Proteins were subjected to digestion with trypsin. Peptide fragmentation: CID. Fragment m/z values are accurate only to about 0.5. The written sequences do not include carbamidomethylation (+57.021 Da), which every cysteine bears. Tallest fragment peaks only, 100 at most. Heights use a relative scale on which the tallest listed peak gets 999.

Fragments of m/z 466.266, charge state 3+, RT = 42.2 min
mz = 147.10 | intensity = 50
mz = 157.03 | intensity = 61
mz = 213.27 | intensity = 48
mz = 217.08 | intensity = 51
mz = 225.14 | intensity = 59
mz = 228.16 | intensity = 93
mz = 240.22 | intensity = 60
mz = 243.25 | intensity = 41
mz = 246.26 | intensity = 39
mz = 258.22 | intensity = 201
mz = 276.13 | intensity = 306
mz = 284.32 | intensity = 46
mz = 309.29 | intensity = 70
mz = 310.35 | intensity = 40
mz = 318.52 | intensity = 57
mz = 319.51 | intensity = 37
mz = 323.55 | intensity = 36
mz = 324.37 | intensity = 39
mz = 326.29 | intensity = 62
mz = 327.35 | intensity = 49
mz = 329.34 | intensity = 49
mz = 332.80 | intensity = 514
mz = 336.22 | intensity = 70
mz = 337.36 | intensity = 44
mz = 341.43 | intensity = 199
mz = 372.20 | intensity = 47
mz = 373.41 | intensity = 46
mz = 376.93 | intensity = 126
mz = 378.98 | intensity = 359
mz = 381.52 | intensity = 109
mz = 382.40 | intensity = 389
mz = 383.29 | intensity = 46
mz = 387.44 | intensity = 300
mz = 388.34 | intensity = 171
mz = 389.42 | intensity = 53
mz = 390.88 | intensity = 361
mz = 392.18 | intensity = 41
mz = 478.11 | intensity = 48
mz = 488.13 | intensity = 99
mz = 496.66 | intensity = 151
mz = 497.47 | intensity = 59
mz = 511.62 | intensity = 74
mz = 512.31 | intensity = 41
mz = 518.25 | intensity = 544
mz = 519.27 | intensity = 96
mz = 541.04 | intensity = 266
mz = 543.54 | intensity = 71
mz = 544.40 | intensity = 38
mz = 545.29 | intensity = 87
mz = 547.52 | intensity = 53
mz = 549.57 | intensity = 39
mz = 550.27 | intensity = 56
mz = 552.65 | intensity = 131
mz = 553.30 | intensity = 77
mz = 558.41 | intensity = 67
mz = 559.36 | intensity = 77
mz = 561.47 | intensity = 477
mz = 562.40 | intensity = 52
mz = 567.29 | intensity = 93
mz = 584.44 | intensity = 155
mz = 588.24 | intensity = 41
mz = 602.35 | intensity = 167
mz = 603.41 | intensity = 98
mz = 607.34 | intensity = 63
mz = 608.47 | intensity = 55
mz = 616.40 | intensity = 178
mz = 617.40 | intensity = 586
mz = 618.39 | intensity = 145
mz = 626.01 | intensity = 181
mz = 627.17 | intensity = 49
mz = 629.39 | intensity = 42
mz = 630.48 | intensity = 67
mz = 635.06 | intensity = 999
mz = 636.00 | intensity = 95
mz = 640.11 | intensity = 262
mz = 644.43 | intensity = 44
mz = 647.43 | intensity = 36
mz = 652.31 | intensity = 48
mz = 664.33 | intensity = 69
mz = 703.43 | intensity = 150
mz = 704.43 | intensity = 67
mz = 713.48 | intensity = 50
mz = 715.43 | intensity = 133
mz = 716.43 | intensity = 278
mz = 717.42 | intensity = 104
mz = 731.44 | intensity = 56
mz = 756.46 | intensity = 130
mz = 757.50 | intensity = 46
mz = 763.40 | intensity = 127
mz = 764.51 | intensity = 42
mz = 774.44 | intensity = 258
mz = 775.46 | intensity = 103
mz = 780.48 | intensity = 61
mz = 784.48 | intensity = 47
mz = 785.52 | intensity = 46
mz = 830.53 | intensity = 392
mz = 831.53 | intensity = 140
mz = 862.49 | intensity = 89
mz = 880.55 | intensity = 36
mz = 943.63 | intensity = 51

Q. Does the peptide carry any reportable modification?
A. No reportable modification.

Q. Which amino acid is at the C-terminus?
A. Lysine, written K.

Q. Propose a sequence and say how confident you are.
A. KTSHINVVLEEK
Confidence: secure

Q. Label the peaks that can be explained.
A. 147.10 [y(1)]; 258.22 [y(2)-H2O]; 276.13 [y(2)]; 341.43 [b(6) 2+]; 390.88 [b(7) 2+]; 518.25 [y(4)]; 519.27 [y(4) M+1]; 541.04 [y(9) 2+]; 550.27 [b(5)-NH3]; 561.47 [b(10) 2+]; 567.29 [b(5)]; 584.44 [y(10) 2+]; 617.40 [y(5)]; 618.39 [y(5) M+1]; 626.01 [b(11) 2+ or y(11)-H2O 2+]; 635.06 [y(11) 2+]; 716.43 [y(6)]; 717.42 [y(6) M+1]; 763.40 [b(7)-NH3]; 764.51 [b(7)-NH3 M+1]; 780.48 [b(7)]; 830.53 [y(7)]; 831.53 [y(7) M+1]; 862.49 [b(8)-NH3]; 943.63 [y(8)]